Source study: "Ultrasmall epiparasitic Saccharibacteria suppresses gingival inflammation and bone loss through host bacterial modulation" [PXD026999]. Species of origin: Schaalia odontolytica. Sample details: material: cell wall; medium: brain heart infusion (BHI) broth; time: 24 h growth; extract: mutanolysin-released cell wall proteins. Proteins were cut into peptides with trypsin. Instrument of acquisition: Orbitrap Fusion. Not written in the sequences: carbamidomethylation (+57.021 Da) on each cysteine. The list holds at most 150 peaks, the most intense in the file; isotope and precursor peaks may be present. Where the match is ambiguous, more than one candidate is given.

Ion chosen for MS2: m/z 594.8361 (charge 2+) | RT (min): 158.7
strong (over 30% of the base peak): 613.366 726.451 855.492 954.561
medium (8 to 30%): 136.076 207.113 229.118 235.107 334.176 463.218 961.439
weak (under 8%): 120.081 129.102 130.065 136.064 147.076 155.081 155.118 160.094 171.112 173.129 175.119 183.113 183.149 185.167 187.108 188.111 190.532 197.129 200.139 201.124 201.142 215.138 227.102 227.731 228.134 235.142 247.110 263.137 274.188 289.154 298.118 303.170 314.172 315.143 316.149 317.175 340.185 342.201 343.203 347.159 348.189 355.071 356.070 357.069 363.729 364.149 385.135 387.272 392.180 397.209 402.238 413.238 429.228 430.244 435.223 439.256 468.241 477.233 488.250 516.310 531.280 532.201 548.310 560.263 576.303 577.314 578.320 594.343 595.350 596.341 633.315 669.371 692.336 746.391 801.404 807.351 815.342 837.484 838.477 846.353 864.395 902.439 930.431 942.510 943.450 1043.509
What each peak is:
| m/z | ion |
|---|---|
| 175.119 | y1 +R |
| 274.188 | y2 +V |
| 387.272 | y3 +I |
| 516.310 | y4 +E |
| 613.366 | y5 +P |
| 726.451 | y6 +I |
| 363.729 | y6++ |
| 855.492 | y7 +E |
| 954.561 | y8 +V |
| 235.107 | b2 +AY |
| 334.176 | b3 +V |
| 463.218 | b4 +E |
| 576.303 | b5 +I |
| 837.484 | y7-H2O |
| 207.113 | a2 |
| 435.223 | a4 |
| 548.310 | a5 |
| 201.124 | int. VE-CO |
| 227.102 | int. PE |
| 229.118 | int. VE |
| 235.142 | int. YV-CO |
| 263.137 | int. YV |
| 340.185 | int. EIP |
| 342.201 | int. VEI |
| 392.180 | int. YVE |
| 439.256 | int. VEIP |
| 136.076 | immonium Y |
| 343.203 | int. VEI iso1 |
Ranking:
1) AYVEIPEIVR (confident)
Mods: none; Formula: C55H89N13O16; Calculated monoisotopic mass: 1187.6550 Da; Cleavages seen: 8 of 9; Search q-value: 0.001; Protein's organism: Schaalia odontolytica; Cleavage: one end was not made by the enzyme